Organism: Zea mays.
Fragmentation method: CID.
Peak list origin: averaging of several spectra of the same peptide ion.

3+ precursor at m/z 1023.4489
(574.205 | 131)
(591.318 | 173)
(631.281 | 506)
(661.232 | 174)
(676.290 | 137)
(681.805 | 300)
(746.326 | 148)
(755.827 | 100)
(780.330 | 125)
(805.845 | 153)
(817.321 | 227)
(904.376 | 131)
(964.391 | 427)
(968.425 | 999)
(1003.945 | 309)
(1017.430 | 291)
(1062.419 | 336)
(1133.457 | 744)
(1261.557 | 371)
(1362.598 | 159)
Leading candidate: ANC(+57.02)PMSGGSSLAPLDTM(+15.99)TPTVFDNDYYK
Estimated confidence: high
Modified residues: carbamidomethylation on C3 and oxidation on M17
Formula: C131H198N32O47S3
Calculated mass: 3067.3249 Da
Bond coverage: 9 of 27
Residues the ladder does not order: A1-M5, G7-L11, P13-D15, T16-M17, P19-V21, D23-K28
Peak assignments:
(574.205 | 131) = b5
(591.318 | 173) = unknown
(631.281 | 506) = y10 2+
(661.232 | 174) = b6
(676.290 | 137) = unknown
(681.805 | 300) = y11 2+
(746.326 | 148) = unknown
(755.827 | 100) = unknown
(780.330 | 125) = unknown
(805.845 | 153) = y13 2+
(817.321 | 227) = y6
(904.376 | 131) = unknown
(964.391 | 427) = y7
(968.425 | 999) = y16 2+
(1003.945 | 309) = y17 2+
(1017.430 | 291) = parent-H2O 3+
(1062.419 | 336) = b11
(1133.457 | 744) = b12
(1261.557 | 371) = y10
(1362.598 | 159) = y11